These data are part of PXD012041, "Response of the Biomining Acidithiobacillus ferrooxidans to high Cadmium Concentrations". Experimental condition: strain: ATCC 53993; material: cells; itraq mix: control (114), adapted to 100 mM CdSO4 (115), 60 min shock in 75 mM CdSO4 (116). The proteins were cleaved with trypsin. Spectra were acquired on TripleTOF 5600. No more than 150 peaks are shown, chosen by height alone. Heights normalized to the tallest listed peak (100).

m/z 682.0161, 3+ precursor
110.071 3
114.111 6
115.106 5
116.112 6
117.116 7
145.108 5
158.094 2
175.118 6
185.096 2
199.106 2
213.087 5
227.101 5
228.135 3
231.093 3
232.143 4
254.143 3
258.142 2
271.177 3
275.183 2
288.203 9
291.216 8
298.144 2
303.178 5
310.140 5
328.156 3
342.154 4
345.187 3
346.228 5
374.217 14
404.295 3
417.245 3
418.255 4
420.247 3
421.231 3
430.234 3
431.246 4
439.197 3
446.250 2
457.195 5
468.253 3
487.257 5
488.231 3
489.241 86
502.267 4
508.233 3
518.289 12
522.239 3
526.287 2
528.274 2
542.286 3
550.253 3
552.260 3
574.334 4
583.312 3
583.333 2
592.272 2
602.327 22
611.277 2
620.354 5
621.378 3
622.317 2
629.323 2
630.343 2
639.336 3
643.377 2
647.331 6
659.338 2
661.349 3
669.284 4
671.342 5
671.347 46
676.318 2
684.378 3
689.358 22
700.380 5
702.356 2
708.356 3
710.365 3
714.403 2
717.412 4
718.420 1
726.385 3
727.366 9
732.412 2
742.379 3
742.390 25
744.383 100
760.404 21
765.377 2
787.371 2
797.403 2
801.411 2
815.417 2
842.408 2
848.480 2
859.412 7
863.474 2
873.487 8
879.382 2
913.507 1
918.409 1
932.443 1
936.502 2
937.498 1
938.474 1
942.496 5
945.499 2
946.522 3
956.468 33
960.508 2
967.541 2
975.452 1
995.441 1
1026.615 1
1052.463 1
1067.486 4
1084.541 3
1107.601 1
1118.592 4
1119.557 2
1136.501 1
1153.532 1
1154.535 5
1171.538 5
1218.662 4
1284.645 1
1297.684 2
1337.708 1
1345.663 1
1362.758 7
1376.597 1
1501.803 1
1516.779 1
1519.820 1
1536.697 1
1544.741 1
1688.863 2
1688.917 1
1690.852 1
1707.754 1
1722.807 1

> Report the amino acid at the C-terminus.
Arginine, i.e. R.

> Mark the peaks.
744.38 y6, 489.24 b4, 671.35 b6-H2O, 956.47 y8, 742.39 b7-H2O, 602.33 b5, 689.36 b6, 760.40 b7, 374.22 b3, 518.29 y4, 288.20 y2, 727.37 y6-NH3, 873.49 b8, 117.12 reporter ion, 859.41 y7, 114.11 reporter ion, 647.33 y5, 116.11 reporter ion, 175.12 y1, 1171.54 y10, 303.18 b2, 346.23 a3, 115.11 reporter ion, 457.20 PETE internal, 227.10 PE internal, 145.11 whole tag, 942.50 b9-H2O, 1154.54 y10-NH3, 213.09 PD internal, 310.14 PDP internal, 1067.49 y9-NH3, 574.33 a5, 232.14 b1, 1084.54 y9, 726.39 y6-H2O, 271.18 y2-NH3, 417.25 y3, 275.18 a2, 629.32 y5-H2O, 158.09 y1-NH3, 199.11 PE-CO internal, 960.51 b9, 938.47 y8-H2O, 1284.65 y11, 1153.53 y10-H2O

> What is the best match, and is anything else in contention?
(+144.10)-SAADISALSQPDPETELR (high, 99%)